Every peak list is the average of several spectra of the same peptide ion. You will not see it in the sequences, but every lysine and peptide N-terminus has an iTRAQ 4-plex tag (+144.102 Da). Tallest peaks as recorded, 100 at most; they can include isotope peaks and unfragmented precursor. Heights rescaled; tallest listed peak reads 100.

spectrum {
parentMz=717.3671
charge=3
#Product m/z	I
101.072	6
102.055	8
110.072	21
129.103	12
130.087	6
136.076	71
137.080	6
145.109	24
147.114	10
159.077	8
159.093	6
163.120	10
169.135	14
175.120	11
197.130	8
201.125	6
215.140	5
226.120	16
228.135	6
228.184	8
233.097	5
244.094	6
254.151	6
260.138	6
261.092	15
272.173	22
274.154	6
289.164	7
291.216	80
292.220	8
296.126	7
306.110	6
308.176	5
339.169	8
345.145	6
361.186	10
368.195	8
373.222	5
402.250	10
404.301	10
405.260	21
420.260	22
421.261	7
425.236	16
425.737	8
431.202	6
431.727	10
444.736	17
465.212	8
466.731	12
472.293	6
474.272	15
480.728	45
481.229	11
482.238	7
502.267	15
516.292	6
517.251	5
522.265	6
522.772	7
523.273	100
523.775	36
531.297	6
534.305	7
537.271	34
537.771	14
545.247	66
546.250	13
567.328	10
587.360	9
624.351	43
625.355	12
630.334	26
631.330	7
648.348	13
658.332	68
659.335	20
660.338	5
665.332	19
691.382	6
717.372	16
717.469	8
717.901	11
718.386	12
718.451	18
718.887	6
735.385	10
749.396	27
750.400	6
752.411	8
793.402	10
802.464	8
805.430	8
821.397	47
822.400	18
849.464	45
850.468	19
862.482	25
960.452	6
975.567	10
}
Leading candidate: NGNNIYPVGNNPQGFEK
Reliability: almost certain, 99%
Molecular formula: C89[13C]6H144N26[15N]2O29; Calculated mass: 2149.0796 Da; Share of listed intensity explained: 29%; Cleavages seen: 7 of 16; Stretches of unproven order: G2-N11
What each peak is: 291.216 y1; 420.260 y2; 567.328 y3; 624.351 y4; 752.411 y5; 849.464 y6; 425.236 y6++; 631.330 y16+++; 402.250 y2-H2O; 735.385 y5-NH3; 368.195 y5-NH3++; 717.372 parent+++; 254.151 internal PVG; 482.238 internal PVGNN; 101.072 imm(Q); 102.055 imm(E); 136.076 imm(Y); 145.109 whole tag; 137.080 imm(Y) iso1; 292.220 y1 iso1; 421.261 y2 iso1; 425.737 y6++ iso1; 625.355 y4 iso1; 850.468 y6 iso1

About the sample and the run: Sample organism: Plasmodium falciparum. Fragmentation used: HCD.